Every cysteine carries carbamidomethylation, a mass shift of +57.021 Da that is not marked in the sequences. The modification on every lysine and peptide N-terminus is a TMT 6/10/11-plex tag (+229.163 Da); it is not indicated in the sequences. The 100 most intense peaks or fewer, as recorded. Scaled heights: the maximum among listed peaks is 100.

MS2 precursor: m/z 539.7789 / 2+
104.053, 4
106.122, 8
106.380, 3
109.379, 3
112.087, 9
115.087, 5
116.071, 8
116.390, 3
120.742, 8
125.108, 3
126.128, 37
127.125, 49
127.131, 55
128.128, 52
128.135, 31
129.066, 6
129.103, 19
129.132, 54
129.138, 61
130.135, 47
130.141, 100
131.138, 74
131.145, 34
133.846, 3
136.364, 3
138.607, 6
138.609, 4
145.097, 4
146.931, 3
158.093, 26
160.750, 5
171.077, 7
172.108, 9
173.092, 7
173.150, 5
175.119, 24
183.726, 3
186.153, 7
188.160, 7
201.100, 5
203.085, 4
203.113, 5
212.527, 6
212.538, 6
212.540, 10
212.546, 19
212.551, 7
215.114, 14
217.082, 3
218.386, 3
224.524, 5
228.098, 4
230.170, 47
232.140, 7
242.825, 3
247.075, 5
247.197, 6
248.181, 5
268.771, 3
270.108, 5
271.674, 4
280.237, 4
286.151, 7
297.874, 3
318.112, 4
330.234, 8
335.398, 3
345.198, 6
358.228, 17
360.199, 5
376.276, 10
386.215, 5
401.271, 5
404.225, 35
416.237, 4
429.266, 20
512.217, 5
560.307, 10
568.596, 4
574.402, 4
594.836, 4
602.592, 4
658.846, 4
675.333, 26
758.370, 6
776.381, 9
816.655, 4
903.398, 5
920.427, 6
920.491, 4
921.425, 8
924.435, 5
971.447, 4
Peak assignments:
y1 +R	175.119
y2 +G	232.140
y4 +TA	404.225
b1 +Q	358.228
b2 +A	429.266
b3 +M	560.307
b4 +D	675.333
b5 +T	776.381
y1-NH3	158.093
y2-NH3	215.114
y3-NH3	286.151
y4-H2O	386.215
b5-H2O	758.370
a1	330.234
a2	401.271
int(AMD)	318.112
immonium M	104.053
immonium R-NH3	112.087
tag ion	230.170
reporter	126.128
reporter	127.125
reporter	127.131
reporter	128.128
reporter	128.135
reporter	129.132
reporter	129.138
reporter	130.135
reporter	130.141
reporter	131.138
reporter	131.145
Best candidate: QAMDTAGR
Certainty: firm
PTMs: only the fixed ones | Calculated monoisotopic mass: 1077.5440 Da | Precursor mass error: -0.7 ppm | Bonds covered: 7 of 7 | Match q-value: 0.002 | Stretches of unproven order: none

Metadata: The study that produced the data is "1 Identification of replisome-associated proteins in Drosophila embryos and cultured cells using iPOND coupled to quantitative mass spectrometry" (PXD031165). This sample is of Drosophila melanogaster origin. The sample: material: whole embryos; time: 3-5 h after egg laying (post-MZT); extract: iPOND streptavidin pull-down of EdU-labelled nascent chromatin; multiplexed conditions: EdU pulse and thymidine chase replicates. The digest was prepared with trypsin. Fragment ions were generated by HCD.